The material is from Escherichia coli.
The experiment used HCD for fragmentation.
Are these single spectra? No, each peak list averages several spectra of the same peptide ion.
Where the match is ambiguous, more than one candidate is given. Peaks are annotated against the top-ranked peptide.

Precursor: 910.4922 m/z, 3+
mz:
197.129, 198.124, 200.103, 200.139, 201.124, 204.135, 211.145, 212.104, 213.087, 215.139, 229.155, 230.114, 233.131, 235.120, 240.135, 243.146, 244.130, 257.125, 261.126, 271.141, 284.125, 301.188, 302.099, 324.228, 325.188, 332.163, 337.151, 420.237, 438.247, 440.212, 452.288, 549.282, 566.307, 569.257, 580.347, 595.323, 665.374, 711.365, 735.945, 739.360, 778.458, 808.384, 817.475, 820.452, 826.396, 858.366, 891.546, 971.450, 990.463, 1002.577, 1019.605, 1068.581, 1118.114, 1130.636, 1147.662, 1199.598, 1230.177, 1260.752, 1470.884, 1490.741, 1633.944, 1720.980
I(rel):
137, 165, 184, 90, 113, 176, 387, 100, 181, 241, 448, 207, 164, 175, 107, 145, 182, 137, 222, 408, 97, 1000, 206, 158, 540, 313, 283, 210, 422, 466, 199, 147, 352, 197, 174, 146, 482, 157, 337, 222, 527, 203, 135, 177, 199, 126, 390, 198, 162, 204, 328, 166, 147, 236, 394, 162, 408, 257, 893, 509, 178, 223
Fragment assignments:
ion	m/z
y(2)	204.135
y(3)	301.188
y(4)	438.247
y(5)	566.307
y(6)	665.374
y(7)	778.458
y(8)	891.546
y(9)	1019.605
y(10)	1147.662
y(11)	1260.752
y(13)	1470.884
y(13)^2	735.945
y(14)	1633.944
y(14)^2	817.475
y(15)	1720.980
y(22)^2	1230.177
y(22)^3	820.452
b(3)	271.141
b(6)	595.323
y(4)-18	420.237
y(5)-17	549.282
y(9)-17	1002.577
y(10)-17	1130.636
a(3)	243.146
internal AQ	200.103
internal LS	201.124
internal PL	211.145
internal YP-28	233.131
internal HP	235.120
internal QQ	257.125
internal YP	261.126
internal DEG	302.099
internal PLL	324.228
internal PQV	325.188
internal PQVD	440.212
internal PLLQ	452.288
internal PQVDE	569.257
internal PLLQQ	580.347
Assignment: AAQPQVDEGLSYPLLQQLLVQHPGK (99%)
Chemical formula: C123H197N33O37
Calculated monoisotopic mass: 2728.4548 Da
Intensity explained: 71%
Protein: Bifunctional aspartokinase/homoserine dehydrogenase 2 (metL, P00562)
Order not fixed by the main ion series: A1-Q3, P4-V6, D7-L10, P13-L14, G24-K25